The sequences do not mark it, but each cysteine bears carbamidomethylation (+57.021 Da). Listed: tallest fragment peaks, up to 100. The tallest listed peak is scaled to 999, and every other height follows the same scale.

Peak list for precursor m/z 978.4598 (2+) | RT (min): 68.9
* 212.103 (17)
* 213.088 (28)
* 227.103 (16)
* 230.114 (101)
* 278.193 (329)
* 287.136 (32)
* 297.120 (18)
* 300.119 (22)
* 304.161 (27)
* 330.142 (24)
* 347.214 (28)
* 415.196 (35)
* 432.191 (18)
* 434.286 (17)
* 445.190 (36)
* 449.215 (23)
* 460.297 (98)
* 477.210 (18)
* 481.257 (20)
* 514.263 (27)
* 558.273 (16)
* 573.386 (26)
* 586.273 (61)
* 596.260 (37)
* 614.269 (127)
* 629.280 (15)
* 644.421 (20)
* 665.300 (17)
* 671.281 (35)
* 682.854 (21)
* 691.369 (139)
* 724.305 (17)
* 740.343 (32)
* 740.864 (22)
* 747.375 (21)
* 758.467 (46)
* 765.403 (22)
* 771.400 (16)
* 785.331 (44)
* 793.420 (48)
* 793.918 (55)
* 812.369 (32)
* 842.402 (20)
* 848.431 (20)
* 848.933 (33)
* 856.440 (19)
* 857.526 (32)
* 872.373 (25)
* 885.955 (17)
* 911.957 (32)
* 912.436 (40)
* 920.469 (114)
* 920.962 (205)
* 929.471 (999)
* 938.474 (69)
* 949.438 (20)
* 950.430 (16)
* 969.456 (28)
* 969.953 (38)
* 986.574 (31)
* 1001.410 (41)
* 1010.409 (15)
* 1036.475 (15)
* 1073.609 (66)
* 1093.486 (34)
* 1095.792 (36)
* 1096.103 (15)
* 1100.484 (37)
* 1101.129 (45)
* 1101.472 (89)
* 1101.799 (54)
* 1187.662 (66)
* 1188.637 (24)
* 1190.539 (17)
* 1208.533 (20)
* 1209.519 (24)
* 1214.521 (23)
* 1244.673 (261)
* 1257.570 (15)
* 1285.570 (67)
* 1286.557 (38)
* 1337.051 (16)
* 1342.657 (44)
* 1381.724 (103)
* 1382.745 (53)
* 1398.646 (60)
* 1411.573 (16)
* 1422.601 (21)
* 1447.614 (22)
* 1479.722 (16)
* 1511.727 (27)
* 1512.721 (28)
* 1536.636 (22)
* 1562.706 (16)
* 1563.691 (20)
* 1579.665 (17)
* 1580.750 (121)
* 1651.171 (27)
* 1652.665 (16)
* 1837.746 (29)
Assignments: {"278.193": "y2 +PR(+6)", "445.190": "y3 +S(ph)", "558.273": "y4 +L", "856.440": "y7 +NAI", "1342.657": "y12", "1479.722": "y13 +H", "842.402": "y15(2+) +GF", "330.142": "b4", "477.210": "b5 +F", "614.269": "b6 +H", "671.281": "b7 +G", "785.331": "b8 +N", "872.373": "b9 +S", "1001.410": "b10 +E", "1100.484": "b11 +V", "1214.521": "b12 +N", "1285.570": "b13 +A", "1398.646": "b14 +I", "1511.727": "b15 +L", "347.214": "y3-H3PO4", "460.297": "y4-H3PO4", "573.386": "y5-H3PO4", "644.421": "y6-H3PO4", "758.467": "y7-H3PO4", "857.526": "y8-H3PO4", "938.474": "y8-NH3", "986.574": "y9-H3PO4", "1073.609": "y10-H3PO4", "1187.662": "y11-H3PO4", "1244.673": "y12-H3PO4", "1381.724": "y13-H3PO4", "691.369": "y13-H3PO4(2+)", "793.420": "y15-H3PO4(2+)", "885.955": "y17-H3PO4(2+)", "596.260": "b6-H2O", "1580.750": "b16-H3PO4", "449.215": "a5", "586.273": "a6", "1257.570": "a13", "929.471": "parent-H3PO4(2+)", "969.456": "parent-H2O(2+)", "969.953": "parent-NH3(2+)", "793.918": "y15-H3PO4(2+) isotope", "1512.721": "b15 isotope"}
ID: SGQGFHGNSEVNAILS(ph)PR(+6), 0.99
Elemental formula: C73[13C]6H125N26O30P | Matched intensity: 66% | Cleavages seen: 14 of 17 | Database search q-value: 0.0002 | From protein: Pumilio homolog 2 (PUM2, Q8TB72) | Taxon: Homo sapiens | Stretches of unproven order: S1-Q3, P17-R18

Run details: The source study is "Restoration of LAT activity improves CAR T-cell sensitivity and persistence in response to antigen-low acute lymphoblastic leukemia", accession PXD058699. The origin of the sample is Homo sapiens. Experimental condition: strain: Jurkat (CD22BBz CAR clone) co-incubated with NALM6; material: cells; time: 15 min co-incubation; extract: phosphopeptides (TiO2 and Fe-NTA enrichment); fraction: high pH fraction 11. Protein cleavage by trypsin. MS2 spectra: HCD, acquired on Q Exactive HF-X.